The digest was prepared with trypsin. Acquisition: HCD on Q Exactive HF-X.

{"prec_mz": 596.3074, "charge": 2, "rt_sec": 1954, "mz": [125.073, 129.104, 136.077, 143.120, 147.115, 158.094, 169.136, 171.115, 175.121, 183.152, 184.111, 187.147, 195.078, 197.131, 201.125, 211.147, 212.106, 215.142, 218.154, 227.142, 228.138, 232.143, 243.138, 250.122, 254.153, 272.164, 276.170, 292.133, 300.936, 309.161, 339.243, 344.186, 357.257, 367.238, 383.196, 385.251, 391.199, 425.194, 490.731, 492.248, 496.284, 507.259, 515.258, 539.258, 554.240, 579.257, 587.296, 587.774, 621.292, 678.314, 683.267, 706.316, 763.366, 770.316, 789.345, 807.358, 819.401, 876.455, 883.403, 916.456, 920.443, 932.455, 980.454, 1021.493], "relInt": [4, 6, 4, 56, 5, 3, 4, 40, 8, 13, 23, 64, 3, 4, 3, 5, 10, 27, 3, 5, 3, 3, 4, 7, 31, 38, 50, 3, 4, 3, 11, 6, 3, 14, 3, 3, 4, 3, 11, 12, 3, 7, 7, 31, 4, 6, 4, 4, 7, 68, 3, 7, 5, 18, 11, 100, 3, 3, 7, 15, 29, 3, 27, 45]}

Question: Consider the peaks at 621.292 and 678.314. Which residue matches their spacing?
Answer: The gap comes to 57.022. The residue that fits is glycine (G), residue mass 57.021.

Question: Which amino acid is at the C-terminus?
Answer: Arginine (R).

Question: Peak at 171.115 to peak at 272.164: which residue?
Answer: A residue mass of 101.048, that of threonine (T), matches the observed gap of 101.049.

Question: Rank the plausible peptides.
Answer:
#1 AVTIEGETDTR - high

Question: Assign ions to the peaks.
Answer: [(807.358, "y7"), (678.314, "y6"), (187.147, "int TI-CO"), (143.120, "a2"), (276.170, "y2"), (1021.493, "y9"), (171.115, "b2"), (272.164, "b3"), (254.153, "b3-H2O"), (920.443, "y8"), (215.142, "int TI"), (367.238, "b4-H2O"), (492.248, "y4"), (789.345, "y7-H2O"), (175.121, "y1"), (621.292, "y5"), (344.186, "int TIE"), (391.199, "y3"), (243.138, "int IE"), (587.296, "p-H2O++"), (197.131, "int TI-H2O"), (357.257, "a4"), (158.094, "y1-NH3"), (201.125, "int VT"), (496.284, "b5-H2O"), (385.251, "b4")]
Probable co-eluting peptide: NPPISEEM[Oxidation]MK (2+), giving y1 147.115, b2 212.106, b3 309.161, y3 425.194, y4 554.240, y6 770.316, y7 883.403, y8 980.454